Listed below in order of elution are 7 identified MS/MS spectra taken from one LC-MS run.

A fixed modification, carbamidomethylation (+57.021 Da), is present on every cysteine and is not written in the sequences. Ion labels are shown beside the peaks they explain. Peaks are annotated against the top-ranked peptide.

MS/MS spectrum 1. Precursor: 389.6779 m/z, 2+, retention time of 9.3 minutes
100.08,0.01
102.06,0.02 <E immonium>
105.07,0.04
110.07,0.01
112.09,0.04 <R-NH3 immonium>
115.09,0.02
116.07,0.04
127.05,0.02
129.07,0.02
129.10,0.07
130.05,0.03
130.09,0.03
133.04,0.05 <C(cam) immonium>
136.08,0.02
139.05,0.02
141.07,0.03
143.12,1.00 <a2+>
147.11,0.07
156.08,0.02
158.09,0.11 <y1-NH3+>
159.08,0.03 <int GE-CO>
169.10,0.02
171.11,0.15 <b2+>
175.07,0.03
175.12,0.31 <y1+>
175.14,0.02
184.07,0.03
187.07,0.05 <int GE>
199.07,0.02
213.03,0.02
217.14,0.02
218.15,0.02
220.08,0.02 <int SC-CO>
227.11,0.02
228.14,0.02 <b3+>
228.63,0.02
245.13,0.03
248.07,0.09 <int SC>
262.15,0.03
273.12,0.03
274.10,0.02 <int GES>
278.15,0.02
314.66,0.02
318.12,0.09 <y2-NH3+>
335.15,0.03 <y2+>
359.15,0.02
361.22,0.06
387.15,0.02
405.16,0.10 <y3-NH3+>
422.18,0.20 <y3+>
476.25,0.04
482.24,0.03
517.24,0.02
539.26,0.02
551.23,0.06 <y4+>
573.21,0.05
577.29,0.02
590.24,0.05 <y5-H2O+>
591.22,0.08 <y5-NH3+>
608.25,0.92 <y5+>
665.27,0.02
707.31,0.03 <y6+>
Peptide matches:
  AVGESCR (0.99)
Mass error: -3.5 ppm | Bond coverage: 6 of 6 | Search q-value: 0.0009 | Residues the ladder does not order: none

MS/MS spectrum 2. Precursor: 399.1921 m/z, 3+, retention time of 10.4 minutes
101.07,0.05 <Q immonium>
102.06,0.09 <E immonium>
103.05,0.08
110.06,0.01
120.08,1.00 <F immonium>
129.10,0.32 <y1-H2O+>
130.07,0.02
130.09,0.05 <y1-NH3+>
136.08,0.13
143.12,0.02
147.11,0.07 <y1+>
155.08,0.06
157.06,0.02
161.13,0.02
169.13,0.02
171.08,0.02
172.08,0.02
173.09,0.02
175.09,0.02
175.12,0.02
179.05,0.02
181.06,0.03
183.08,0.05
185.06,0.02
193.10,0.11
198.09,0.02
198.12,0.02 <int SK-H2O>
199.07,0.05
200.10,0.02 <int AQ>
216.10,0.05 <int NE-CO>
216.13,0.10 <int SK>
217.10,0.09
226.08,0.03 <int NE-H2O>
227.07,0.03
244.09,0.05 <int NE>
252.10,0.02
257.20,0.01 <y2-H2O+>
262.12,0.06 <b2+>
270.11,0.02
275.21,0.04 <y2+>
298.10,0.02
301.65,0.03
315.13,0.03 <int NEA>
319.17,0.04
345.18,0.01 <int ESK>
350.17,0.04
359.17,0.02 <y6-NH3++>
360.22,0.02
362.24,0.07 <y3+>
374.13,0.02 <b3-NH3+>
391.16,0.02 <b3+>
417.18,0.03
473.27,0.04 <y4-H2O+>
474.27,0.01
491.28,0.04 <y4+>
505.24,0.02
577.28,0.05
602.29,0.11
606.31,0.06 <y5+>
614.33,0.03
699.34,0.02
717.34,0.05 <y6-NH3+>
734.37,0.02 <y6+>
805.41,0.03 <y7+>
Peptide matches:
  FNEAQDESKK (0.99)
Mass error: +2.3 ppm | Bond coverage: 8 of 9 | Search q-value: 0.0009 | Residues the ladder does not order: F1-N2
Further peaks fit a co-eluting peptide: VPPADGSR, 2+, precursor 399.71. Ions: 175.12 is y1+ | 319.17 is y3+ | 505.24 is y5+ | 602.29 is y6+ | 699.34 is y7+

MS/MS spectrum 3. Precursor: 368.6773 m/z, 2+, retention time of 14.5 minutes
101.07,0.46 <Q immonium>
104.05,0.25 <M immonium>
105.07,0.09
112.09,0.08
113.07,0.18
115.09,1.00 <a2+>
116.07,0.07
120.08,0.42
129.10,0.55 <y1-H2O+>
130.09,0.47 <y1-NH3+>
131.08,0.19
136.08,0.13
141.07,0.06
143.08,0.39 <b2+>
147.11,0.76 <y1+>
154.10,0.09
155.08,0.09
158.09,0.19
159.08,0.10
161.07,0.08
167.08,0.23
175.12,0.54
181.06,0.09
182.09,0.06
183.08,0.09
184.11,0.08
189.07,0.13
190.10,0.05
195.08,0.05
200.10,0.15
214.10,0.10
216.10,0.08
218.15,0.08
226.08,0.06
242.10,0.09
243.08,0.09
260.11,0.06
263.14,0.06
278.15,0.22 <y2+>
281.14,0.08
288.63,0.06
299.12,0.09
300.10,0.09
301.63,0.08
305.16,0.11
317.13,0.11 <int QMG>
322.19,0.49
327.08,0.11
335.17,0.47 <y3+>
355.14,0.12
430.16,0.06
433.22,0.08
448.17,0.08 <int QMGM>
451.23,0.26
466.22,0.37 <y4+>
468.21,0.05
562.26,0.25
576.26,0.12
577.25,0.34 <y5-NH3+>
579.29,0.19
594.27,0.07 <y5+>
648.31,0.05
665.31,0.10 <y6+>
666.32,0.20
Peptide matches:
  AAQMGMK (0.99)
Mass error: -1.0 ppm | Bond coverage: 6 of 6 | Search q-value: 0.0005 | Residues the ladder does not order: none

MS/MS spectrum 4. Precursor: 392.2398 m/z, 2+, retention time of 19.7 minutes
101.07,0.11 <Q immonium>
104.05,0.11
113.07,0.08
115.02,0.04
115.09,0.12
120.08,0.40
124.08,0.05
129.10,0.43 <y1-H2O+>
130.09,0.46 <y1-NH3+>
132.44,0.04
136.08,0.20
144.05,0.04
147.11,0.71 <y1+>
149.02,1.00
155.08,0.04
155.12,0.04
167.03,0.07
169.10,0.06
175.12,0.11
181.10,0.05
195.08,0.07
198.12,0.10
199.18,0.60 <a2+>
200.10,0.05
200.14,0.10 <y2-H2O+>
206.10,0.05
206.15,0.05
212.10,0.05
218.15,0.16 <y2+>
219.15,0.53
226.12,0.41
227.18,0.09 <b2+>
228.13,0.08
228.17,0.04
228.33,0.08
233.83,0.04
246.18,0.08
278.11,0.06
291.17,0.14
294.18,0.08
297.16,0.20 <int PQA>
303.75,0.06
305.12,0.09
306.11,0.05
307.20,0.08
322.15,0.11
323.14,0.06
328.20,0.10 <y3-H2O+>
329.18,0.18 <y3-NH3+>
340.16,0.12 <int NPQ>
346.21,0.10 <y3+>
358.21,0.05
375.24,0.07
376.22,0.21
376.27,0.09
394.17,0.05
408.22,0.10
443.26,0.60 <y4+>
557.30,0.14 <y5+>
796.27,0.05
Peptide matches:
  LLNPQAK (0.98)
Mass error: +0.0 ppm | Bond coverage: 5 of 6 | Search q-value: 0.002 | Residues the ladder does not order: none

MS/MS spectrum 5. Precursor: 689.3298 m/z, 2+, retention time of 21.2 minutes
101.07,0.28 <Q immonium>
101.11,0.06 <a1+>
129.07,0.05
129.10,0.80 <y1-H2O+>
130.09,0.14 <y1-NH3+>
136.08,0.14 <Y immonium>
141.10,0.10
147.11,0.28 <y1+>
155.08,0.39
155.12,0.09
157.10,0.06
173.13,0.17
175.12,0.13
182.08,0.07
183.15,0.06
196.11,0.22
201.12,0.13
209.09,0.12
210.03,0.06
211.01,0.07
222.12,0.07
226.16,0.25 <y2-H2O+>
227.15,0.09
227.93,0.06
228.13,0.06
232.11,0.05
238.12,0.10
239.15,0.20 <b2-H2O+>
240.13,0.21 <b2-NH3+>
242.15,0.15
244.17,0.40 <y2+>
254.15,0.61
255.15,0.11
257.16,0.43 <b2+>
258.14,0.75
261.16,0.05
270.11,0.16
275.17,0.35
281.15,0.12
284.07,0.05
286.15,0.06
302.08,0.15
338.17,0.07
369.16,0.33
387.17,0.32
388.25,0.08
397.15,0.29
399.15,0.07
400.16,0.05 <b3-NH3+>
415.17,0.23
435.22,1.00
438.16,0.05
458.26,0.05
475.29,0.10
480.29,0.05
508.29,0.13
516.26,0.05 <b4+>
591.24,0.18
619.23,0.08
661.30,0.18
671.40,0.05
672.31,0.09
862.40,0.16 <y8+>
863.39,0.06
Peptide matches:
  KQCVPGDEGYPK (0.90)
Mass error: +4.1 ppm | Bond coverage: 4 of 11 | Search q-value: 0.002 | Residues the ladder does not order: K1-Q2, C3-V4, P5-Y10

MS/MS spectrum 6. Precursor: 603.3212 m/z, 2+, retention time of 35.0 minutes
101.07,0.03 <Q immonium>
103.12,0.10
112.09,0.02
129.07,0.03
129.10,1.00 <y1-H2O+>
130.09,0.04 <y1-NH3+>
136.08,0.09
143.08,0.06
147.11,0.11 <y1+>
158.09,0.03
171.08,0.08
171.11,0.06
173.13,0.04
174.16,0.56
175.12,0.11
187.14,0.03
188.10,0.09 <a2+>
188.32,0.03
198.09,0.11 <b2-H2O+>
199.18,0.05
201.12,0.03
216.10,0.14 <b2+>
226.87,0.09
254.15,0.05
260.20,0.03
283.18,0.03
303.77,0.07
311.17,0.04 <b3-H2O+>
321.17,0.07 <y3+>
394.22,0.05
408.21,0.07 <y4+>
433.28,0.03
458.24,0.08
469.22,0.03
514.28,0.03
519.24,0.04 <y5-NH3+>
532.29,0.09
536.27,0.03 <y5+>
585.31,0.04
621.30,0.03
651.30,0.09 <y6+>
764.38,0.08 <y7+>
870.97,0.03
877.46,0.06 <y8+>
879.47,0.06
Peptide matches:
  NTLLLDQSSSK (0.99)
Mass error: -1.7 ppm | Bond coverage: 8 of 10 | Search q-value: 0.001 | Residues the ladder does not order: N1-T2

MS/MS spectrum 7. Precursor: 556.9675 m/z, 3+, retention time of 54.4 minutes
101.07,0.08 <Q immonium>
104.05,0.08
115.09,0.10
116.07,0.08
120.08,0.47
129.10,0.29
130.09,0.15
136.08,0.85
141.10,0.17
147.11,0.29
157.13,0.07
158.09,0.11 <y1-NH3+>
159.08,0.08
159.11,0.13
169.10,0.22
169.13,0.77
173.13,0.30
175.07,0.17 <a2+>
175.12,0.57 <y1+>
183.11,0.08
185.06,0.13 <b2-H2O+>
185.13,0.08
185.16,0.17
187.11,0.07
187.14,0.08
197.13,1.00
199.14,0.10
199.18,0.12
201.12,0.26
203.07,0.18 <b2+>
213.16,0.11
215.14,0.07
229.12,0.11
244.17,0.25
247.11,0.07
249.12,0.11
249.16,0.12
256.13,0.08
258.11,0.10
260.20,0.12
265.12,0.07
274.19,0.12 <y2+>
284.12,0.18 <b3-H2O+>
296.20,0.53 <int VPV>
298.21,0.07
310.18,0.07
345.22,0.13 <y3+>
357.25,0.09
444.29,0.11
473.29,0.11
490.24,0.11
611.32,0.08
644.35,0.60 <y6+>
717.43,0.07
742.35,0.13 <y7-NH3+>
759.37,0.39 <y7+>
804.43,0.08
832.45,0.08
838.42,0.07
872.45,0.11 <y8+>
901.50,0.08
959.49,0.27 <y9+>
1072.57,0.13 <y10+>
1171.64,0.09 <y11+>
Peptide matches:
  DSVPVVISLDGNQAVR (0.99)
Mass error: -2.1 ppm | Bond coverage: 10 of 15 | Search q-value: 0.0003 | Residues the ladder does not order: D1-S2, V3-V5, G11-Q13

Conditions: Species sampled: Drosophila melanogaster. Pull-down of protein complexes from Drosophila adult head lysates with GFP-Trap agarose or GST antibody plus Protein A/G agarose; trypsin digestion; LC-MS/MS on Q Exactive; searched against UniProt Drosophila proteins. Enzyme: trypsin. The instrument in this experiment was Q Exactive; ions were fragmented by HCD.